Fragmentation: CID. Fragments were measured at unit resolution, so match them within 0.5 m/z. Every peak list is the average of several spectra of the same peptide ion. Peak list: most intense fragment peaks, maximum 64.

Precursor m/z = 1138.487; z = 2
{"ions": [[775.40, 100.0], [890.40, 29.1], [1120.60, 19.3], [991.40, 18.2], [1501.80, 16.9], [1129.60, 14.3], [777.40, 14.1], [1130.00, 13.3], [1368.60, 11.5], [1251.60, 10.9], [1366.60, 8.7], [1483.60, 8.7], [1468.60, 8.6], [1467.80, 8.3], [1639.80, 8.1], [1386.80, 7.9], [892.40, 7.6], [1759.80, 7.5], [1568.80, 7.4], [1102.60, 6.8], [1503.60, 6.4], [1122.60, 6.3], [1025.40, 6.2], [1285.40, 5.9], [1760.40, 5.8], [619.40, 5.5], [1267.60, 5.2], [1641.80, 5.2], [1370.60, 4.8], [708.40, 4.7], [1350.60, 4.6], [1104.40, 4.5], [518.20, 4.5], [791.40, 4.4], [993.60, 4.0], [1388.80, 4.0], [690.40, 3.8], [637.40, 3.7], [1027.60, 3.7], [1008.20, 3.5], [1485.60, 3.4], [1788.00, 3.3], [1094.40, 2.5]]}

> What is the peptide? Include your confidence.
SC(+57.02)ELFATTDIFTDPC(+57.02)PDMR, 98%

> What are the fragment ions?
ion	m/z
y_4+	518.20
y_6+	775.40
y_7+	890.40
y_8+	991.40
y_10+	1251.60
y_11+	1366.60
y_12+	1467.80
y_13+	1568.80
y_14+	1639.80
b_5+	637.40
b_6+	708.40
b_9+	1025.40
b_12+	1386.80
b_13+	1501.80
b_5-H2O+	619.40
b_6-H2O+	690.40
b_7-H2O+	791.40
b_8-H2O+	892.40
b_11-H2O+	1267.60
b_12-H2O+	1368.60
b_13-H2O+	1483.60
b_10-H2O+ or y_9-H2O+	1120.60
prec-H2O++	1129.60

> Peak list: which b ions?
b5, b6, b9, b12 and b13.